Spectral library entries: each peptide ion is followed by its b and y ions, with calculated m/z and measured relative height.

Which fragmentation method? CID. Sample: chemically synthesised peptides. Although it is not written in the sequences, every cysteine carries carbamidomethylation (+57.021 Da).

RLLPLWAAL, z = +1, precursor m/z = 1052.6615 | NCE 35
383.277 15 b3
460.255 5 y4
480.329 4 b4
593.413 23 b5
670.392 31 y6
779.493 30 b6
783.476 24 y7
850.530 53 b7
896.560 3 y8
921.567 100 b8

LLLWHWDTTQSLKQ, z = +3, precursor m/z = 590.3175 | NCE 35
227.175 14 b2
238.147 1 y4++
275.171 3 y2
302.177 2 y5++
332.202 1 b5++
340.259 3 b3
352.701 2 y6++
388.255 3 y3
403.224 1 y7++
425.242 1 b6++
460.738 1 y8++
475.287 12 y4
482.756 2 b7++
526.339 1 b4
533.279 3 b8++
553.777 2 y9++
583.803 1 b9++
603.346 7 y5
622.307 6 y10++
647.833 8 b10++
663.398 1 b5
691.349 5 b11++
704.394 3 y6
715.347 26 y11++
747.891 5 b12++
771.889 100 y12++
805.441 2 y7
811.938 19 b13++
828.431 12 y13++
849.477 1 b6
920.468 1 y8
964.504 2 b7
1065.552 2 b8
1106.548 1 y9
1166.599 1 b9
1243.607 1 y10
1294.658 1 b10
1381.690 1 b11
1494.774 2 b12

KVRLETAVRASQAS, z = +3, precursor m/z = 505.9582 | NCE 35
177.087 3 y2
228.171 1 b2
249.182 1 b4++
305.146 1 y3
310.162 1 y6++
313.703 1 b5++
364.227 1 b6++
384.272 1 b3
392.178 1 y4
399.745 4 b7++
445.738 1 y9++
449.279 3 b8++
463.215 2 y5
497.356 9 b4
527.330 5 b9++
562.849 2 b10++
606.365 7 b11++
619.316 2 y6
626.398 2 b5
644.852 2 y12++
670.394 41 b12++
694.386 8 y13++
705.912 100 b13++
718.384 2 y7
727.446 1 b6
789.421 1 y8
798.483 1 b7
890.469 1 y9
897.552 1 b8
1132.596 1 y11

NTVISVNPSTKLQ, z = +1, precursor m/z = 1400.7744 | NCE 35
388.255 1 y3
428.250 1 b4
489.303 2 y4
515.282 1 b5
576.335 2 y5
614.351 2 b6
673.388 45 y6
728.394 4 b7
787.431 26 y7
825.446 1 b8
886.499 5 y8
912.479 1 b9
973.531 23 y9
1013.526 4 b10
1086.615 12 y10
1141.621 11 b11
1185.684 7 y11
1254.705 100 b12
1286.731 4 y12

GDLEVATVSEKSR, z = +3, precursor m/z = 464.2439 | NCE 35
173.056 4 b2
175.119 1 y1
260.148 1 y4++
262.151 1 y2
286.140 6 b3
303.664 3 y5++
353.198 2 y6++
390.246 1 y3
403.722 7 y7++
415.182 8 b4
439.241 36 y8++
488.775 100 y9++
514.251 6 b5
519.289 1 y4
553.296 38 y10++
565.290 1 b11++
585.288 2 b6
606.321 1 y5
608.806 1 b12++
609.838 29 y11++
667.352 1 y12++
686.336 1 b7
705.389 1 y6
785.404 1 b8
806.437 1 y7
872.436 1 b9

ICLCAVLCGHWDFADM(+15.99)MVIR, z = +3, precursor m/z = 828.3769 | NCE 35
274.122 28 b2
288.203 12 y2
333.177 2 y5++
387.206 16 b3
387.271 16 y3
390.691 4 y6++
426.209 3 y7++
518.312 6 y4
547.237 7 b4
557.257 25 y9++
592.772 8 b10++
618.274 29 b5
665.347 30 y5
717.342 43 b6
718.826 39 y11++
743.325 36 b12++
747.337 45 y12++
780.374 50 y6
816.860 47 b13++
851.411 20 y7
852.378 18 b14++
883.894 100 y14++
909.892 18 b15++
933.428 58 y15++
968.947 43 y16++
983.409 12 b16++
990.457 9 b8
998.480 81 y8
1047.478 15 b9
1048.930 54 b17++
1048.962 54 y17++
1098.464 16 b18++
1113.507 29 y9
1155.006 13 b19++
1184.537 9 b10
1299.586 9 y10
1370.617 3 b11
1436.645 1 y11
1493.666 2 y12
1653.697 1 y13

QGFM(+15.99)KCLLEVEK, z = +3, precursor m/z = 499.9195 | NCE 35
147.113 6 y1
186.087 1 b2
188.116 1 y3++
252.637 1 y4++
276.155 7 y2
304.647 7 b5++
309.179 9 y5++
333.156 2 b3
365.721 4 y6++
375.224 38 y3
441.204 8 b7++
445.736 40 y7++
480.191 8 b4
504.266 28 y4
509.784 26 y8++
562.267 4 b9++
583.301 12 y9++
608.286 7 b5
611.802 4 b10++
617.350 100 y5
656.836 21 y10++
676.323 20 b11++
685.346 12 y11++
730.435 28 y6
768.317 1 b6
881.401 1 b7
890.465 11 y7
994.485 1 b8
1018.560 1 y8
1123.527 1 b9
1222.596 1 b10

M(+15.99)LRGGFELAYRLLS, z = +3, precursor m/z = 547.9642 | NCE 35
219.134 2 y2
261.127 1 b2
266.139 1 b5++
326.195 1 y5++
332.218 1 y3
339.673 1 b6++
361.713 3 y6++
404.195 9 b7++
417.228 1 b3
418.255 5 y7++
460.737 23 b8++
474.249 2 b4
482.777 6 y8++
488.319 5 y4
496.255 59 b9++
531.271 17 b5
556.311 1 y9++
577.787 3 b10++
584.822 1 y10++
613.332 1 y11++
651.382 28 y5
655.837 16 b11++
678.339 1 b6
691.383 1 y12++
712.379 96 b12++
722.420 13 y6
768.921 100 b13++
807.382 8 b7
835.504 2 y7
920.466 2 b8
964.546 1 y8
991.503 1 b9
1536.836 1 b13

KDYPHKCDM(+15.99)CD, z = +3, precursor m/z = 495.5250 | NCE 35
204.100 1 b3++
244.129 3 b2
294.075 10 y2
321.156 3 b5++
385.203 4 b6++
407.193 3 b3
441.111 24 y3
465.219 9 b7++
491.165 1 y7++
504.245 2 b4
522.732 23 b8++
539.691 12 y8++
556.138 9 y4
596.250 10 b9++
621.223 28 y9++
641.304 4 b5
676.265 14 b10++
678.736 100 y10++
716.168 3 y5
769.399 1 b6
844.263 7 y6
929.430 1 b7
981.322 1 y7
1044.457 1 b8
1078.375 1 y8

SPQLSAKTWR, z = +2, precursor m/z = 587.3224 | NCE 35
175.119 7 y1
185.092 4 b2
313.151 18 b3
331.193 1 y5++
356.703 1 b7++
361.198 100 y2
374.709 1 y6++
407.227 1 b8++
426.235 32 b4
431.251 6 y7++
462.246 48 y3
500.267 5 b9++
513.267 11 b5
661.378 36 y5
712.399 6 b7
748.410 74 y6
813.446 33 b8
861.494 35 y7
989.553 8 y8
999.526 2 b9

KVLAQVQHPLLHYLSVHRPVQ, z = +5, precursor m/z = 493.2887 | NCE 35
147.076 13 y1
171.131 1 b3++
206.650 1 b4++
228.171 4 b2
246.145 1 y2
250.153 1 y4++
302.184 1 b8+++
318.682 14 y5++
320.213 4 b6++
341.255 2 b3
343.198 7 y3
366.873 3 y9+++
368.217 5 y6++
372.229 3 b10+++
384.242 2 b7++
411.733 7 y7++
412.292 19 b4
412.560 19 y10+++
450.254 20 y11+++
452.772 15 b8++
455.610 20 b12+++
468.275 17 y8++
487.949 3 y12+++
499.299 12 y4
501.298 4 b9++
520.300 33 y13+++
540.350 21 b5
547.659 6 b14+++
549.806 33 y9++
557.840 7 b10++
565.986 48 y14+++
576.670 30 b15+++
608.672 44 y15+++
609.693 18 b16+++
614.382 27 b11++
618.336 21 y10++
636.358 13 y5
639.419 11 b6
641.695 22 y16+++
655.379 4 b17+++
674.878 12 y11++
682.912 21 b12++
684.381 20 y17+++
708.060 100 y18+++
731.420 5 y12++
735.426 3 y6
745.755 18 y19+++
764.443 3 b13++
767.477 3 b7
778.778 1 y20+++
779.946 21 y13++
820.985 2 b14++
822.458 7 y7
848.476 5 y14++
864.501 1 b15++
904.536 3 b8
912.505 1 y15++
935.542 2 y8
962.039 2 y16++
1001.589 1 b9
1026.068 1 y17++
1060.616 1 b18++
1061.587 1 y18++
1098.605 1 y9
1114.673 1 b10
1227.757 1 b11

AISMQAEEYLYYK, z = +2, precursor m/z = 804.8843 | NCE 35
272.160 7 b3
310.176 21 y2
403.201 3 b4
473.239 63 y3
504.240 1 y7++
531.260 14 b5
586.324 31 y4
602.297 16 b6
603.787 10 y9++
669.308 30 y10++
712.824 63 y11++
731.339 11 b7
749.387 44 y5
769.366 7 y12++
860.382 14 b8
878.429 32 y6
1007.472 58 y7
1023.445 21 b9
1078.509 100 y8
1136.529 37 b10
1206.568 52 y9
1299.593 27 b11
1337.608 20 y10
1424.640 49 y11
1462.656 13 b12
1537.724 1 y12

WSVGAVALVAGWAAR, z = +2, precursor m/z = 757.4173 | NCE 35
246.156 7 y2
274.119 2 b2
317.193 12 y3
373.187 1 b3
422.245 1 y8++
430.208 3 b4
501.246 7 b5
503.272 33 y4
507.298 2 y10++
560.294 100 y5
571.327 2 y12++
600.314 15 b6
620.862 14 y13++
631.331 77 y6
664.378 3 y14++
671.351 13 b7
730.399 65 y7
784.435 11 b8
843.484 48 y8
883.504 18 b9
914.521 76 y9
954.541 36 b10
1011.562 21 b11
1013.589 44 y10
1084.626 12 y11
1141.648 22 y12
1197.641 9 b12
1240.716 7 y13
1268.679 10 b13
1327.748 1 y14
1339.716 8 b14